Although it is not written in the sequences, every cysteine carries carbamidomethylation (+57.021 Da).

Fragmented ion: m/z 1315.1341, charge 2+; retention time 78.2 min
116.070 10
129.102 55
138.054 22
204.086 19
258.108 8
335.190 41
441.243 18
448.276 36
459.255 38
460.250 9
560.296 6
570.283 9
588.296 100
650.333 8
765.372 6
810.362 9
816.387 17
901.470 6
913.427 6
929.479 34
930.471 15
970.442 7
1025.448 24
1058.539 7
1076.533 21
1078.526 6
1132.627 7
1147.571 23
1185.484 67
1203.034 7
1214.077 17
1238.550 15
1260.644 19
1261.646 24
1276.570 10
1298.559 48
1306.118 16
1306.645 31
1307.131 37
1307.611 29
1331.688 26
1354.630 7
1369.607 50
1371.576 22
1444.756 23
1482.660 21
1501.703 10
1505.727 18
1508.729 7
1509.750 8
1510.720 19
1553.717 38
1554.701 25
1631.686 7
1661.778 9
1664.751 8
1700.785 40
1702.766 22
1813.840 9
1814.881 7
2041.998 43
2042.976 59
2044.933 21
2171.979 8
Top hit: TTKQEPMLFALAICSQCSDISTK
Estimated confidence: high
Molecular formula: C111H185N29O38S3; Calculated mass: 2628.2597 Da; Explained intensity: 65%; Bonds covered: 15 of 22; Protein match: RNA-binding protein RO60 (RO60, P10155); Observed mass: 2628.254 Da; Order not shown by the fragments: K3-Q4, P6-M7, S15-Q16, S18-D19, S21-K23
Fragment assignments:
mz,ion
129.102,y1-H2O
258.108,QE internal
335.190,y3
441.243,b4-H2O
448.276,y4
459.255,b4
560.296,a5
570.283,b5-H2O
588.296,b5
650.333,y6
810.362,y7
816.387,b7
901.470,a8
929.479,b8
1025.448,y9
1058.539,b9-H2O
1076.533,b9
1147.571,b10
1185.484,y10
1214.077,y21²⁺
1260.644,b11
1261.646,b11 M+1
1298.559,y11
1306.118,parent-H2O²⁺
1331.688,b12
1369.607,y12
1444.756,b13
1482.660,y13
1553.717,y14
1700.785,y15
1813.840,y16
2041.998,y18

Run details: The sample under study is from Homo sapiens. Experimental condition: extract: whole proteome; method: triplex SILAC (light/medium/heavy), basic reversed-phase fractionation, Q Exactive; silac mix: light lenalidomide 1 uM, medium lenalidomide 10 uM, heavy DMSO; fraction: 20. Proteolysis: trypsin. Fragmentation technique: HCD.